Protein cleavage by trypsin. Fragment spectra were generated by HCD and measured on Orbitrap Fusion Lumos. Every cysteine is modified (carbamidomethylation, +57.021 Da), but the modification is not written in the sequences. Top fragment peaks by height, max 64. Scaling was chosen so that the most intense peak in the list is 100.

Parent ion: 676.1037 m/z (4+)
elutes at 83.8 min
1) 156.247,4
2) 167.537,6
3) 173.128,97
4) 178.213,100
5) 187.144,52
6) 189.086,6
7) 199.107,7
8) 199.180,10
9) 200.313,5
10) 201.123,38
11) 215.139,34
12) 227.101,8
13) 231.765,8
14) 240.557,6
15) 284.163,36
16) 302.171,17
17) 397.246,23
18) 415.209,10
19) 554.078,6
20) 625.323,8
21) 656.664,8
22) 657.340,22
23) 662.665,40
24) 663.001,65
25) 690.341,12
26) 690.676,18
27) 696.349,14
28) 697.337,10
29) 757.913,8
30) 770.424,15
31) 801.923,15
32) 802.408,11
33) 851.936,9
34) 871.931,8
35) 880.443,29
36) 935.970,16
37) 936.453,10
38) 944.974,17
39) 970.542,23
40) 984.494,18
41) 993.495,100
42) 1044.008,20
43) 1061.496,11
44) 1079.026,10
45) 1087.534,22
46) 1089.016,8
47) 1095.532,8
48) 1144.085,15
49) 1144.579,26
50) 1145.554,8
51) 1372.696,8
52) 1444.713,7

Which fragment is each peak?
y3 +MHK 415.209
y5 +EI 657.340
y6 +L 770.424
y8 +SI 970.542
y10 +CK(gg) 1372.696
y14 2+ 851.936
y15 2+ +G 880.443
y16 2+ +E 944.974
y17 2+ +P 993.495
y17 3+ 662.665
y18 2+ +T 1044.008
y18 3+ 696.349
b2 +SI 201.123
b3 +T 302.171
b21 2+ 1144.085
y15-NH3 2+ 871.931
y16-H2O 2+ 935.970
y16-NH3 2+ 936.453
y17-H2O 2+ 984.494
b3-H2O 284.163
b4-H2O 397.246
b20-NH3 2+ 1079.026
a2 173.128
IT-CO internal 187.144
ST internal 189.086
TP internal 199.107
IT internal 215.139
PE internal 227.101
y17 3+ 13C 663.001
b21 2+ 13C 1144.579

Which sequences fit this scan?
SITILSTPEGTSAACK(gg)SILEIMHK, probability 99%